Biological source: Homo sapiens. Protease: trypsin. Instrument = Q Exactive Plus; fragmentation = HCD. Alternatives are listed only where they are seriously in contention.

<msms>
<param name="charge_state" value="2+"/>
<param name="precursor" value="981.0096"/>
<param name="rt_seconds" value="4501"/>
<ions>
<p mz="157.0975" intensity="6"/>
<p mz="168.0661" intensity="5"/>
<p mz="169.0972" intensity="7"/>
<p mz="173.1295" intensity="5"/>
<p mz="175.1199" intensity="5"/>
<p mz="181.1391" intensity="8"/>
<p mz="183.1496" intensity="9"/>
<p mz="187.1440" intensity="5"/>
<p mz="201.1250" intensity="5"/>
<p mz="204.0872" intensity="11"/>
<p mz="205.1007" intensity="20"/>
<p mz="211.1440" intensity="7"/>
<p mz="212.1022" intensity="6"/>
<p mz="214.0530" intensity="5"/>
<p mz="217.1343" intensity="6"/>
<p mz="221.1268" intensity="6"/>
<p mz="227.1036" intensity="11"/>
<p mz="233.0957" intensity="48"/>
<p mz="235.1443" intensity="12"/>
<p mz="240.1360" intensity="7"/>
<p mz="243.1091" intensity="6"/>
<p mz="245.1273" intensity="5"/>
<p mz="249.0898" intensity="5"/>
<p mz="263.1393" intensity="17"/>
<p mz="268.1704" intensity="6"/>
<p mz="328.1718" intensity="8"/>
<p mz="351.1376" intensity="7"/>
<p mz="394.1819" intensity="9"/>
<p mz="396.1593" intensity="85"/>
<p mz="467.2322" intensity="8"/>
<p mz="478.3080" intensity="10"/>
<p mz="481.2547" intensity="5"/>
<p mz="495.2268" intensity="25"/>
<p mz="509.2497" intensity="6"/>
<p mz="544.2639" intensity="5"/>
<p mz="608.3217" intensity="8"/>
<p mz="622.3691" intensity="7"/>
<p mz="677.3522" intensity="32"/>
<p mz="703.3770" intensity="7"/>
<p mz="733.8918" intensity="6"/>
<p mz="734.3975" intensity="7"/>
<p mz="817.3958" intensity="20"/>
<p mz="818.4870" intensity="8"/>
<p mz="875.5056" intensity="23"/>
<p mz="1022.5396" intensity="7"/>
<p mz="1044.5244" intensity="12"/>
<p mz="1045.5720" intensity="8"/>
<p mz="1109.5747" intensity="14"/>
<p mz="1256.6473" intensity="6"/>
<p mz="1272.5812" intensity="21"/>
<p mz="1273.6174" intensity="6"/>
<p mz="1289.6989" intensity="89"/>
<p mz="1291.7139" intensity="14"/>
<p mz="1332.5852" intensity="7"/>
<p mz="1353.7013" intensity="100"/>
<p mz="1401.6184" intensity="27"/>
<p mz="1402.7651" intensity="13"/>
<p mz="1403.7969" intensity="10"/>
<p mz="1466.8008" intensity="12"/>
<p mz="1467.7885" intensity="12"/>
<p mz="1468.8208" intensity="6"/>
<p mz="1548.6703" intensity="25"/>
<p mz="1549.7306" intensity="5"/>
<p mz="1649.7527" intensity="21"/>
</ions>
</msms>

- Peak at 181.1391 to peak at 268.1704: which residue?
  The peaks are 87.0313 apart, matching serine (S) with residue mass 87.0320.

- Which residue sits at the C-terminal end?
  Arginine, symbol R.

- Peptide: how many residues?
  Residues: 18.

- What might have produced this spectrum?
  TMYVLPFSM(ox)GPVGSPLSR(+6)
Confidence: confident, 99%
Other possibilities: -

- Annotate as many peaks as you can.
  int VG 157.0975
int LS-CO 173.1295
y1 181.1391
int LP-CO 183.1496
int LS 201.1250
a2 205.1007
int LP 211.1440
int PF-CO 217.1343
b2 233.0957
int YV-CO 235.1443
int PF 245.1273
int YV 263.1393
y2 268.1704
int MYV 394.1819
b3 396.1593
a4 467.2322
y4 478.3080
b4 495.2268
y6 622.3691
y13++ 677.3522
y14++ 733.8918
y14++ isotope 734.3975
y8 818.4870
y9 875.5056
y10 1022.5396
y11-CH4SO 1045.5720
y11 1109.5747
y12 1256.6473
y13-CH4SO 1289.6989
y13 1353.7013

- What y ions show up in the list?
  y1, y2, y4, y6, y8, y9, y10, y11, y12, y13 and y14.

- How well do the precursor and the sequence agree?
  Theoretical m/z = 981.0020, thus error = +7.8 ppm.

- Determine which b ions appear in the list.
  b2, b3 and b4.

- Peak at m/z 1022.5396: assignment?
  The ion y10 accounts for m/z 1022.5396: the last 10 residues (MGPVGSPLSR), charge 1+.